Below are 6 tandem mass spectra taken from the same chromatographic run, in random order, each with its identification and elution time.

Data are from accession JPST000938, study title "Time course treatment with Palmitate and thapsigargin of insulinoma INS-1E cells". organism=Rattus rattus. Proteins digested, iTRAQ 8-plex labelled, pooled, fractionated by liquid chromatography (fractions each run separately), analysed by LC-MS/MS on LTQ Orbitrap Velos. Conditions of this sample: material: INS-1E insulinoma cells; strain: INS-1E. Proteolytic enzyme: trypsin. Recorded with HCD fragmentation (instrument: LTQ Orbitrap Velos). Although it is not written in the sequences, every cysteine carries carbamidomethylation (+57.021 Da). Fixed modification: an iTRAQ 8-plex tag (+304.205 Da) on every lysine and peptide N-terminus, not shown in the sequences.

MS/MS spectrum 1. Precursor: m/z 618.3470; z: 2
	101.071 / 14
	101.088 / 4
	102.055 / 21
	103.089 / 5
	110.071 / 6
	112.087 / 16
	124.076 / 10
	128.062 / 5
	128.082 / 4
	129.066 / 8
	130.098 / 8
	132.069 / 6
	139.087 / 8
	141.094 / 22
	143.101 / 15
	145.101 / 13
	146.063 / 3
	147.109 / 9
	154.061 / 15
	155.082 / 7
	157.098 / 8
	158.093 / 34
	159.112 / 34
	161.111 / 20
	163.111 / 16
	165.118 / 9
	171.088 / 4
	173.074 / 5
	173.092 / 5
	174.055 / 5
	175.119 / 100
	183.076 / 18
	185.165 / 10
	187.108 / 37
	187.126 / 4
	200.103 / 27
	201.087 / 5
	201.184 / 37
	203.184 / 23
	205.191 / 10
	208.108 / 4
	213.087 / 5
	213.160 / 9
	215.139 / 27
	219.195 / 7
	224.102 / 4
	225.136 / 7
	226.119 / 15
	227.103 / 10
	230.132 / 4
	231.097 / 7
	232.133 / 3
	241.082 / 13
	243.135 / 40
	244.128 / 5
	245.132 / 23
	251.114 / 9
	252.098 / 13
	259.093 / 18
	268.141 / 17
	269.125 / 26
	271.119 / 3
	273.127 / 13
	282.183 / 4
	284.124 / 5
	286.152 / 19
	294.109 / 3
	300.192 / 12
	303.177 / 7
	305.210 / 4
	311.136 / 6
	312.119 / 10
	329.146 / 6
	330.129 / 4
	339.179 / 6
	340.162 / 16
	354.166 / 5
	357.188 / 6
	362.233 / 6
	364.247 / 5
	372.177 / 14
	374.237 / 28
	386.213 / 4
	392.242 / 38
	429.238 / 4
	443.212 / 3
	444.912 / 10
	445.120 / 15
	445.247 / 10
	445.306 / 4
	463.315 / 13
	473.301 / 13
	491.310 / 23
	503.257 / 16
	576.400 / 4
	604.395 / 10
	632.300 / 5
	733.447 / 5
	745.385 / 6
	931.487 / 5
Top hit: SVLEEAQR - 99%
Peak assignments: imm Q at 101.071 | imm E at 102.055 | imm R-NH3 at 112.087 | y1-NH3 at 158.093 | y1 at 175.119 | y2-NH3 at 286.152 | y2 at 303.177 | cleaved tag at 305.210 | internal-EAQ-H2O at 311.136 | internal-EEA-H2O at 312.119 | internal-EAQ at 329.146 | internal-EEA at 330.129 | internal-LEE-H2O at 354.166 | y3-NH3 at 357.188 | a1 at 364.247 | internal-LEE at 372.177 | b1 at 392.242 | internal-LEEA at 443.212 | a2 at 463.315 | b2-H2O at 473.301 | b2 at 491.310 | y4 at 503.257 | a3 at 576.400 | b3 at 604.395 | y5 at 632.300 | b4 at 733.447 | y6 at 745.385
Retention time: 28.2 min

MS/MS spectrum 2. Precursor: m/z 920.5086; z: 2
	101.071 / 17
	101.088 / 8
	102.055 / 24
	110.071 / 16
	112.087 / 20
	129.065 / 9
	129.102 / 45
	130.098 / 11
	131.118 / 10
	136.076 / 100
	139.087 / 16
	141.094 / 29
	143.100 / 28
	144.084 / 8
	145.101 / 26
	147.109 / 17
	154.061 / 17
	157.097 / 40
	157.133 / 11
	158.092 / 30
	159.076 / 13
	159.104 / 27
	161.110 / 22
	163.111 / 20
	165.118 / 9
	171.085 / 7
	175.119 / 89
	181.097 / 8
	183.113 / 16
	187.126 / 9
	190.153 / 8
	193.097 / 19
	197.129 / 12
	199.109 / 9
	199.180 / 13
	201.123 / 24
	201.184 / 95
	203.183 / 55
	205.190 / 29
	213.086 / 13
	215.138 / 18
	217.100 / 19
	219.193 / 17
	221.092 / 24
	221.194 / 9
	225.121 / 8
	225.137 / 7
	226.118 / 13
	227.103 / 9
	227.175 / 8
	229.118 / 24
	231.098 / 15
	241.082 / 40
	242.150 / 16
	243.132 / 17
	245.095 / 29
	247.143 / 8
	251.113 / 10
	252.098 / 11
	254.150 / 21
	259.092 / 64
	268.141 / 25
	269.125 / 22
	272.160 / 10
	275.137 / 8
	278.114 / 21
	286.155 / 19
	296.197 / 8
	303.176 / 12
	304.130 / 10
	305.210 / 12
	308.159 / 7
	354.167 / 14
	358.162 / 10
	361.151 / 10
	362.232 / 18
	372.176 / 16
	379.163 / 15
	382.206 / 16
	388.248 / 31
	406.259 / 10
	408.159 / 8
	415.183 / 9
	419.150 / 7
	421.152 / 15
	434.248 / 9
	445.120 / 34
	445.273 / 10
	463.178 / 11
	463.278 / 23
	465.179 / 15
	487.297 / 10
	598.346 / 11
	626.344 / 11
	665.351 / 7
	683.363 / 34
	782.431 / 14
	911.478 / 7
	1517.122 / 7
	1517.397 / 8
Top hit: TGYGVEELISALQR - 99%
Peak assignments: imm Q at 101.071 | imm E at 102.055 | imm R-NH3 at 112.087 | imm Y at 136.076 | y1-NH3 at 158.092 | y1 at 175.119 | internal-ISA-H2O at 254.150 | internal-ISA at 272.160 | internal-GYG at 278.114 | y2 at 303.176 | cleaved tag at 305.210 | internal-EEL-H2O at 354.167 | internal-VEE at 358.162 | internal-EEL at 372.176 | b1 at 406.259 | internal-GVEE at 415.183 | b2-H2O at 445.273 | b2 at 463.278 | y4 at 487.297 | a3 at 598.346 | b3 at 626.344 | b4-H2O at 665.351 | b4 at 683.363 | b5 at 782.431 | b6 at 911.478
Retention time: 62.3 min

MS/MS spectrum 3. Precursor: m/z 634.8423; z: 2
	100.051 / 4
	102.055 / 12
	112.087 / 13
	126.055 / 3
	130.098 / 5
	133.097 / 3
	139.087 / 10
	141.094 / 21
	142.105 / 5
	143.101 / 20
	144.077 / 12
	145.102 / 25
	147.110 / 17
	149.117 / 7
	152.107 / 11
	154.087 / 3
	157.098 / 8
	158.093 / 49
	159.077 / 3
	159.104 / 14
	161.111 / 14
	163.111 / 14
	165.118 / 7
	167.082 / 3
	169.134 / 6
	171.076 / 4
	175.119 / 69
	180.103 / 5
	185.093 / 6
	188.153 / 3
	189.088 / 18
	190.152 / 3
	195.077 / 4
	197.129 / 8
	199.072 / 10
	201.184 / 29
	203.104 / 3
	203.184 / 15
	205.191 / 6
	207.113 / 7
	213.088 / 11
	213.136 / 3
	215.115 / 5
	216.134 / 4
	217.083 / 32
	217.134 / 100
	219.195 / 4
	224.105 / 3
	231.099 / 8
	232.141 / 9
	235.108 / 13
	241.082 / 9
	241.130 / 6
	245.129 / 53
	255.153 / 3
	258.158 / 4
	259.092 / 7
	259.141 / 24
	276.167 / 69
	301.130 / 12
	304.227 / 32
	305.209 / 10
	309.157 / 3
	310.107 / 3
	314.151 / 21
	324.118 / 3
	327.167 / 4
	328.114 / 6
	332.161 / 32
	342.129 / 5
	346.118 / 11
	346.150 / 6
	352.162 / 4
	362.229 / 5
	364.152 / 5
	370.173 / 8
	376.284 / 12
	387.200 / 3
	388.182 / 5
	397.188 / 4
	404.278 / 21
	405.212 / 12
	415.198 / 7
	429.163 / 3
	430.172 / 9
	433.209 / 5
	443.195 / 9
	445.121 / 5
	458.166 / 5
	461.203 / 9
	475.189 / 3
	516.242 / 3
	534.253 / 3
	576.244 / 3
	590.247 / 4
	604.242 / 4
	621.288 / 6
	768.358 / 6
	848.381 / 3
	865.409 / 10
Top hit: VPFSEETR - 99%
Peak assignments: imm E at 102.055 | imm R-NH3 at 112.087 | y1-NH3 at 158.093 | y1 at 175.119 | y2-H2O at 258.158 | y2-NH3 at 259.141 | y2 at 276.167 | cleaved tag at 305.209 | internal-PFS-H2O at 314.151 | internal-PFS at 332.161 | internal-FSE at 364.152 | a1 at 376.284 | y3-H2O at 387.200 | y3-NH3 at 388.182 | b1 at 404.278 | y3 at 405.212 | y7^2 at 433.209 | internal-PFSE at 461.203 | y4-H2O at 516.242 | y4 at 534.253 | internal-PFSEE at 590.247 | y5 at 621.288 | y6 at 768.358 | y7-NH3 at 848.381 | y7 at 865.409
Retention time: 36.0 min

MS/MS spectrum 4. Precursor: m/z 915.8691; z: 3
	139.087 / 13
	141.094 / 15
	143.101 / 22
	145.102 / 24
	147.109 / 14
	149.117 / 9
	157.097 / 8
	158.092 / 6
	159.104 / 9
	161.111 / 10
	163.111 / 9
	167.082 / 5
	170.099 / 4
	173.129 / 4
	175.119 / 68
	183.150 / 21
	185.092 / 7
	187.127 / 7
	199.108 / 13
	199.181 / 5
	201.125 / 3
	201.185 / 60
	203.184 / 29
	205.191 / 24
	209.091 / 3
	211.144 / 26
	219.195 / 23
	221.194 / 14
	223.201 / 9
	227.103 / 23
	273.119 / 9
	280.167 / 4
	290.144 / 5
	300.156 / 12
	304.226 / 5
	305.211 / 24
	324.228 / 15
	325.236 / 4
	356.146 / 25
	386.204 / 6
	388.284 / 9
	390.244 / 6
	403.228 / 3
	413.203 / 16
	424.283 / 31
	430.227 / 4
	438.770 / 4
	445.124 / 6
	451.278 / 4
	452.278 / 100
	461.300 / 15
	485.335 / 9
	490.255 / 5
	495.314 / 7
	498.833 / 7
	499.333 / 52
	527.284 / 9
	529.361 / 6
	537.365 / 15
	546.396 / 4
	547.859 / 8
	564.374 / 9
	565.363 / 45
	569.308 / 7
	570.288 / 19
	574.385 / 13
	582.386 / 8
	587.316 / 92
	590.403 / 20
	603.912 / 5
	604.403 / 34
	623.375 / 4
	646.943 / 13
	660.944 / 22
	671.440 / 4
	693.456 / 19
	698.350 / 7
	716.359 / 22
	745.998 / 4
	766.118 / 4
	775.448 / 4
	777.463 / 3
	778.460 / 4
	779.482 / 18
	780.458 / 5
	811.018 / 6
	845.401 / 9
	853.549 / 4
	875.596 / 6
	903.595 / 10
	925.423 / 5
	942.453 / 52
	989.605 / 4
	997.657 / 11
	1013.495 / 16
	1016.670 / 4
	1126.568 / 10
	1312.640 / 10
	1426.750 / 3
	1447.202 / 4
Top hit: FLKPLLIGELAPEEPSLDR - 99%
Peak assignments: internal-PS-CO at 157.097 | y1-NH3 at 158.092 | internal-PS-H2O at 167.082 | internal-SL-CO at 173.129 | y1 at 175.119 | internal-PL-CO at 183.150 | internal-PS at 185.092 | internal-PE-CO at 199.108 | internal-SL at 201.125 | internal-PE-H2O at 209.091 | internal-PL at 211.144 | internal-PE at 227.103 | y2-NH3 at 273.119 | y2 at 290.144 | internal-IGE at 300.156 | cleaved tag at 305.211 | internal-PLL at 324.228 | internal-PLL 13C at 325.236 | internal-PEE at 356.146 | y3-NH3 at 386.204 | y3 at 403.228 | internal-PSLD at 413.203 | a1 at 424.283 | b1 at 452.278 | y4 at 490.255 | b3^2 at 499.333 | a2 at 537.365 | internal-LK at 546.396 | b4^2 at 547.859 | b2 at 565.363 | y5-H2O at 569.308 | y5-NH3 at 570.288 | y5 at 587.316 | b5^2 at 604.403 | internal-PLLIGE at 623.375 | b6^2 at 660.944 | y6-H2O at 698.350 | y6 at 716.359 | b8^2 at 745.998 | y7 at 845.401 | y8-NH3 at 925.423 | y8 at 942.453 | b3 at 997.657 | y9 at 1013.495 | y10 at 1126.568 | y12 at 1312.640
Retention time: 61.8 min

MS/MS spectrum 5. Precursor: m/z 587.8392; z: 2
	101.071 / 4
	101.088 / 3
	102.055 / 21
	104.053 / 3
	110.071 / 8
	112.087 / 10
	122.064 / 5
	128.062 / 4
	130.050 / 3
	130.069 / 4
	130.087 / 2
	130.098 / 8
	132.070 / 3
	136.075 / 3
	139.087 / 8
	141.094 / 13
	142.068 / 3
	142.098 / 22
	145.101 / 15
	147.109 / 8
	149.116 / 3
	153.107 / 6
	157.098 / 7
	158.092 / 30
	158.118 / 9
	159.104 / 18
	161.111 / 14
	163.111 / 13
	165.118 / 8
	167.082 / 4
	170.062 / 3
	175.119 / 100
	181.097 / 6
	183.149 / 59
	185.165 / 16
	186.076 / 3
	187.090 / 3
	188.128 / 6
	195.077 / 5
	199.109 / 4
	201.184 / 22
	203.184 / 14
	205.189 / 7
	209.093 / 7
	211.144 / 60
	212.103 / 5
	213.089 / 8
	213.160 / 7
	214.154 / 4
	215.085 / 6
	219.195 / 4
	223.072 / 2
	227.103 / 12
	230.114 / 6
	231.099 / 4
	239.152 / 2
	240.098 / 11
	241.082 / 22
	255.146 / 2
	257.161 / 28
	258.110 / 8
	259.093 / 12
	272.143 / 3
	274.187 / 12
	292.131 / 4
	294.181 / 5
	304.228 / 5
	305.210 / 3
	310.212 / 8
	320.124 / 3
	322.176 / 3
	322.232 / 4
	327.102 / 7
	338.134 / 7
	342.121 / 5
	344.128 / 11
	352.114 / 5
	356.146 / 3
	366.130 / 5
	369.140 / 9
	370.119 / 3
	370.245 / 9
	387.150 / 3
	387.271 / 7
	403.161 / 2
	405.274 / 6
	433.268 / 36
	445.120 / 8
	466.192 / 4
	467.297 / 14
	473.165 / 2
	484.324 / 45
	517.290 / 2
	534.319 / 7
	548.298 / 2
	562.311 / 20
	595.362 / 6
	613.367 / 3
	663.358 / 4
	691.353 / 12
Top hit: QEEPLVR - 99%
Peak assignments: imm Q at 101.071 | imm E at 102.055 | imm R-NH3 at 112.087 | y1-NH3 at 158.092 | y1 at 175.119 | y2-NH3 at 257.161 | y2 at 274.187 | cleaved tag at 305.210 | internal-PLV at 310.212 | internal-EEP-H2O at 338.134 | internal-EEP at 356.146 | y3-NH3 at 370.245 | y3 at 387.271 | a1 at 405.274 | b1 at 433.268 | y4-NH3 at 467.297 | y4 at 484.324 | a2 at 534.319 | b2 at 562.311 | y5-H2O at 595.362 | y5 at 613.367 | a3 at 663.358 | b3 at 691.353
Retention time: 18.2 min

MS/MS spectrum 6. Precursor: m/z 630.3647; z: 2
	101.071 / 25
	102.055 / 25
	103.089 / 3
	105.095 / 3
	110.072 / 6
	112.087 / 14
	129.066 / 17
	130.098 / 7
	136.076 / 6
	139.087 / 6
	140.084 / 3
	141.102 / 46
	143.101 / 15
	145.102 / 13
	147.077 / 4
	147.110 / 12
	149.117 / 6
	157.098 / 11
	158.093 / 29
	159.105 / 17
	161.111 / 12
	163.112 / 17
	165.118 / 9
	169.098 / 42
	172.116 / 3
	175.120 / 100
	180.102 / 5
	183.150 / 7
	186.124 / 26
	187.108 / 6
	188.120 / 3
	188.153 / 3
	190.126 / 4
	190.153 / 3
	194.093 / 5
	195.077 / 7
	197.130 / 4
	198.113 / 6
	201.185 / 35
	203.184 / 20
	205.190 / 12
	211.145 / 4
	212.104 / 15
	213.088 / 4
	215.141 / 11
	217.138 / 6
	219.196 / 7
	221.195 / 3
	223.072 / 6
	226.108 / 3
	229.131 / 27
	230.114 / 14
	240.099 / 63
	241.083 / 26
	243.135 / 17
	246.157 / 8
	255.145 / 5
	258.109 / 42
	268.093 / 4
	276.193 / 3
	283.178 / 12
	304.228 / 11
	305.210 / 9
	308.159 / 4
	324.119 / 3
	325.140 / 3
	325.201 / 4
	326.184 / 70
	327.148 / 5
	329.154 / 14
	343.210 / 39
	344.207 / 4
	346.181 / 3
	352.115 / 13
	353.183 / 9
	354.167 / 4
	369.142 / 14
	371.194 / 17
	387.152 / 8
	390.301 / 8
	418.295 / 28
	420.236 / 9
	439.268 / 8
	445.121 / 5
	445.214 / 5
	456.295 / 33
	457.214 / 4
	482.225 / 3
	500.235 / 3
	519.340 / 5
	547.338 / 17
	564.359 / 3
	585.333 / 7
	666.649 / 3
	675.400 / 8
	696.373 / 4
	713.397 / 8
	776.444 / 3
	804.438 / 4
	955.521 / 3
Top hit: IEQELPAR - 99%
Peak assignments: imm Q at 101.071 | imm E at 102.055 | imm R-NH3 at 112.087 | y1-NH3 at 158.093 | y1 at 175.120 | y2-NH3 at 229.131 | y2 at 246.157 | cleaved tag at 305.210 | y3-H2O at 325.201 | y3-NH3 at 326.184 | y3 at 343.210 | y3 13C at 344.207 | internal-QEL-H2O at 353.183 | internal-EQE-H2O at 369.142 | internal-QEL at 371.194 | internal-EQE at 387.152 | a1 at 390.301 | b1 at 418.295 | y4-NH3 at 439.268 | y4 at 456.295 | internal-EQEL at 500.235 | b2 at 547.338 | y5 at 585.333 | b3 at 675.400 | y6-NH3 at 696.373 | y6 at 713.397 | a4 at 776.444 | b4 at 804.438
Retention time: 37.8 min